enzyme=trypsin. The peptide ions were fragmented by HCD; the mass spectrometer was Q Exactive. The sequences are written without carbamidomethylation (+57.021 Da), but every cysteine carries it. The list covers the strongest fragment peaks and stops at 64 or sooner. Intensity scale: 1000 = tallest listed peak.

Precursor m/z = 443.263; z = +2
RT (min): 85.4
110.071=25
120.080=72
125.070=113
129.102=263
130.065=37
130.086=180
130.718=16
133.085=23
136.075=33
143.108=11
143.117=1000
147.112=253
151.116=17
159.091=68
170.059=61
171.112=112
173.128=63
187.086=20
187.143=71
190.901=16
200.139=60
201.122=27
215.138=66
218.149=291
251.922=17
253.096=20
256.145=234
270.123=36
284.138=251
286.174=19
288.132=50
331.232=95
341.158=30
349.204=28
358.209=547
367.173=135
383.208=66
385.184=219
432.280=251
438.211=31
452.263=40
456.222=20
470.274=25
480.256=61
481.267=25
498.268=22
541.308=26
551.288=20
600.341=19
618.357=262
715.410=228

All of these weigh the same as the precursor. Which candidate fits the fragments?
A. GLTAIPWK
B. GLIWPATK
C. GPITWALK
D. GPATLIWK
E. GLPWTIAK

GLPWTIAK, candidate E. Per candidate, the matched b and y ions number 4 for A, 5 for B, 3 for C, 1 for D and 8 for E.

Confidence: very high
Ion assignments: 129.10: y1-H2O, 130.09: y1-NH3, 143.12: a2, 147.11: y1, 159.09: immonium W, 171.11: b2, 187.14: internal TI-CO, 200.14: y2-H2O, 201.12: y2-NH3, 215.14: internal TI, 218.15: y2, 256.15: internal PW-CO, 270.12: internal WT-H2O, 284.14: internal PW, 286.17: internal TIA, 288.13: internal WT, 331.23: y3, 349.20: y6-H2O++, 358.21: y6++, 367.17: internal PWT-H2O, 385.18: internal PWT, 432.28: y4, 498.27: internal LPWT, 618.36: y5, 715.41: y6